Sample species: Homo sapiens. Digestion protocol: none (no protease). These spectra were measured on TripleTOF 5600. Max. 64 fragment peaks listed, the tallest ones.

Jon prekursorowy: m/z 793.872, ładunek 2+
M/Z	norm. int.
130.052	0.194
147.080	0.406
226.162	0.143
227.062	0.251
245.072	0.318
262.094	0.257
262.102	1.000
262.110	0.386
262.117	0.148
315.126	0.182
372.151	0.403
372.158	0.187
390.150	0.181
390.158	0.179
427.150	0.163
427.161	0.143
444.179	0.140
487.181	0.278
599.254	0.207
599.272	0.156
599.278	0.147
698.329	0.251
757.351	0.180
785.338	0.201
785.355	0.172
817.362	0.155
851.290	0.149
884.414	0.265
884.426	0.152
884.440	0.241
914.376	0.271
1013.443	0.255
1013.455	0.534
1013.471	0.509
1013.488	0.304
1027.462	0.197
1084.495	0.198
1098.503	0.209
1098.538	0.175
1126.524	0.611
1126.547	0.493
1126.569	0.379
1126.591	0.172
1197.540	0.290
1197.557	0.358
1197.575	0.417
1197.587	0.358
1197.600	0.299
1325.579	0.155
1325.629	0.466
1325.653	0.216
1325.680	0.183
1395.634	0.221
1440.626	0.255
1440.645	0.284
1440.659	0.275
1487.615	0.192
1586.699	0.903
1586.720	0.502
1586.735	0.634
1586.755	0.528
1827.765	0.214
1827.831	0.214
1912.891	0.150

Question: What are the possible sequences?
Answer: VPKDEEWELAQDQ
Confidence: 99%

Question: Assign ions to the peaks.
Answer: y2 at 262.102, y3 at 390.158, b6 at 698.329, b7 at 884.414, b8 at 1013.455, b9 at 1126.547, b10 at 1197.575, b11 at 1325.629, b12 at 1440.659, y1-17 at 130.052, y2-17 at 245.072, y3-18 at 372.151, y4-17 at 444.179, a9 at 1098.538, precursor-17^2 at 785.355, precursor at 1586.735, internal AQD at 315.126, internal PKDEEW at 785.338

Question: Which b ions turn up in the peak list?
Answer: b6, b7, b8, b9, b10, b11 and b12.